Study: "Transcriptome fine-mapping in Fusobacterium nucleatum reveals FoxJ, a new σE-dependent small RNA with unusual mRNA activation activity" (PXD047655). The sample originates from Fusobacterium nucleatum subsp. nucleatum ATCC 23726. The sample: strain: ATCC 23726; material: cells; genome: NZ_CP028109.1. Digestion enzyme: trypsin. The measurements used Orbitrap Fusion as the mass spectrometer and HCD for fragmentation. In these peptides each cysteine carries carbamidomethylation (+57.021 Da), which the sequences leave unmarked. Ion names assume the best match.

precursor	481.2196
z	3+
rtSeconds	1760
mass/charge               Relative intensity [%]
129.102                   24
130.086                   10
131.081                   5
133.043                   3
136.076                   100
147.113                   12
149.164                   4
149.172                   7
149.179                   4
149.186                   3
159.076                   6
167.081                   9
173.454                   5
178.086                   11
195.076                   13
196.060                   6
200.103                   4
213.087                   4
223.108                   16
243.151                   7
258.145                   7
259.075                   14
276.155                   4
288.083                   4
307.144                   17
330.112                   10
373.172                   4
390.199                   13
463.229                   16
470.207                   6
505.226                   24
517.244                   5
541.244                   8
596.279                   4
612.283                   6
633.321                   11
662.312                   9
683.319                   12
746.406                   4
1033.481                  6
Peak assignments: y1 +K at 147.113; y2 +E at 276.155; y3 +N at 390.199; y4 +N[Deamidated] at 505.226; y5 +K at 633.321; y6 +L at 746.406; y9 +GDD at 1033.481; y9^2 at 517.244; y11^2 +GT at 596.279; y1-H2O at 129.102; y1-NH3 at 130.086; y2-H2O at 258.145; y3-NH3 at 373.172; a2 at 223.108; int. GT-CO at 131.081; int. GT at 159.076; int. GDD at 288.083; Y immonium at 136.076
Interpretation: YSGTGDDLKN[Deamidated]NEK (confidence 95%); YSGTGDDLKNN[Deamidated]EK (confidence 5%)
Modified residues: deamidation on N10; Chemical formula: C59H92N16O26; Calculated mass: 1440.6369 Da; Precursor mass error: +0.1 ppm; Matched intensity: 59%; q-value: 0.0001; Protein: Multifunctional fusion protein (rph, D5RCS6); Taxon: Fusobacterium nucleatum; Neutral mass: 1440.637 Da